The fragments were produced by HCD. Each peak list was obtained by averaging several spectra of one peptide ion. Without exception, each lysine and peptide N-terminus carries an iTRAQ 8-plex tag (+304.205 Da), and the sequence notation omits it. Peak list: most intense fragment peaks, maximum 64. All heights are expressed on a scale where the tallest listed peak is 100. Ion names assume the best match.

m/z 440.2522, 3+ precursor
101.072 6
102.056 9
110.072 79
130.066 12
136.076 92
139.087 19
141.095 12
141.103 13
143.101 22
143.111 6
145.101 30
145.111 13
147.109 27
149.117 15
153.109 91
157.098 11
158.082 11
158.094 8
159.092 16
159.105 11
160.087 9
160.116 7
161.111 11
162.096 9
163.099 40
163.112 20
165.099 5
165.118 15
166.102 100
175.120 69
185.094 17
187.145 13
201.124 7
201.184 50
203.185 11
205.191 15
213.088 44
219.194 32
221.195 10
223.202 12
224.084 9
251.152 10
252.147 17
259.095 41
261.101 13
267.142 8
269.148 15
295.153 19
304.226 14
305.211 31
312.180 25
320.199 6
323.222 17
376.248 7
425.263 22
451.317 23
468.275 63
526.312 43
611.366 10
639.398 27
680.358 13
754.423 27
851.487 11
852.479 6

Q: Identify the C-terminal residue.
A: Arginine [R].

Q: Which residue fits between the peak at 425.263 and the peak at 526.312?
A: gap=101.049; residue=threonine (T); residue mass=101.048

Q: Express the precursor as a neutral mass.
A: Using (m/z − 1.00728) × 3, the mass is 1317.735 Da.

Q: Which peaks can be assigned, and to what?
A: 110.072 [imm H], 136.076 [imm Y], 158.094 [y1-NH3], 175.120 [y1], 252.147 [y6+++], 295.153 [y2-NH3], 305.211 [cleaved tag], 312.180 [y2], 320.199 [y5++], 425.263 [y3], 468.275 [b1], 526.312 [y4], 639.398 [y5], 680.358 [b3], 754.423 [y6]

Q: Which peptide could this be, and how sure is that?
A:
1) YPDLTLHR (99%)